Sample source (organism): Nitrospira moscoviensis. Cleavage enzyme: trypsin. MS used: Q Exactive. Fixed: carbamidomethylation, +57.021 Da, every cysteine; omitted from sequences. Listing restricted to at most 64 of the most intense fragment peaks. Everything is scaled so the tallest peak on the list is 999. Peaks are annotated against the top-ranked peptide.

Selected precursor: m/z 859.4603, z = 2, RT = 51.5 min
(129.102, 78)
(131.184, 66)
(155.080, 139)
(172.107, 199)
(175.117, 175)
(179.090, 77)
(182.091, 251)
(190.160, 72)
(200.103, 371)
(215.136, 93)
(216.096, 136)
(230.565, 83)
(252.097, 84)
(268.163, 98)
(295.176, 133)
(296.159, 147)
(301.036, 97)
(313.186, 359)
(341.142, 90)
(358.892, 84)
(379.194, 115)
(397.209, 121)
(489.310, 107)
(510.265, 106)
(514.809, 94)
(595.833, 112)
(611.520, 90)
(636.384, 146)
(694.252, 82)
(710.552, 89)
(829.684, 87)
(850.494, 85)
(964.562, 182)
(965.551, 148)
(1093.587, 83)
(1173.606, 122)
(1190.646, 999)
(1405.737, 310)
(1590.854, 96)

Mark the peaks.
| m/z | ion |
|---|---|
| 175.12 | y1 |
| 489.31 | y4 |
| 636.38 | y5 |
| 964.56 | y8 |
| 1093.59 | y9 |
| 1190.65 | y10 |
| 595.83 | y10^2 |
| 1405.74 | y12 |
| 200.10 | b2 |
| 313.19 | b3 |
| 1173.61 | y10-17 |
| 182.09 | b2-18 |
| 295.18 | b3-18 |
| 296.16 | b3-17 |
| 397.21 | b4-17 |
| 510.27 | b5-18 |
| 172.11 | a2 |
| 215.14 | internal IT |
| 216.10 | internal TN |
| 341.14 | internal NPE |

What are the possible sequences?
QAITNPENTIFSVKR [near certain]

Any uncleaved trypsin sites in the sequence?
missed=1; after K14.

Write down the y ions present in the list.
y1, y4, y5, y8, y9, y10 and y12.

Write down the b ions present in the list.
b2 and b3.